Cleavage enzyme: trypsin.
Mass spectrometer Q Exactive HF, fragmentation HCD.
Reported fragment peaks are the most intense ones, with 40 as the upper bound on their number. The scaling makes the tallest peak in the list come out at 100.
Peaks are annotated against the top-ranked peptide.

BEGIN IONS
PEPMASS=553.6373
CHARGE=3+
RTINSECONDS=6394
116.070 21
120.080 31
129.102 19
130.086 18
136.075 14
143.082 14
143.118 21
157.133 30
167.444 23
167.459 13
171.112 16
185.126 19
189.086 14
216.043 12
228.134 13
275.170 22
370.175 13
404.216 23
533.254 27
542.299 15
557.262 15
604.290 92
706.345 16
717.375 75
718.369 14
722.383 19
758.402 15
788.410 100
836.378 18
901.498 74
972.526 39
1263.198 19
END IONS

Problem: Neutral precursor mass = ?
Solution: Computed: 1657.890 Da. Method: (m/z − 1.00728) × 3.

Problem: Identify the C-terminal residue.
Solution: Lysine, K.

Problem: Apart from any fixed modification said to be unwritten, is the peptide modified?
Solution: No reportable modification.

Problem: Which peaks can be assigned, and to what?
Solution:
* 275.170 = y3
* 404.216 = y4
* 533.254 = y5
* 604.290 = y6
* 717.375 = y7
* 788.410 = y8
* 901.498 = y9
* 972.526 = y10
* 189.086 = b2
* 758.402 = b8
* 129.102 = y1-H2O
* 130.086 = y1-NH3
* 143.118 = AV-CO internal
* 157.133 = IA-CO internal
* 171.112 = AV internal
* 185.126 = IA internal
* 228.134 = NI internal

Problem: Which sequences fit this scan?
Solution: STTAVNIALALAEEGAK 85% or STTAVNLALALAEEGAK 15%
These differ only by I and L, which have the same mass.

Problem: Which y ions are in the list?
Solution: y3, y4, y5, y6, y7, y8, y9 and y10.

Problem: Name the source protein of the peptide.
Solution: Iron-sulfur cluster carrier protein (apbC, A0A9E4U238, Candidatus Thiodiazotropha), residues 114 to 130.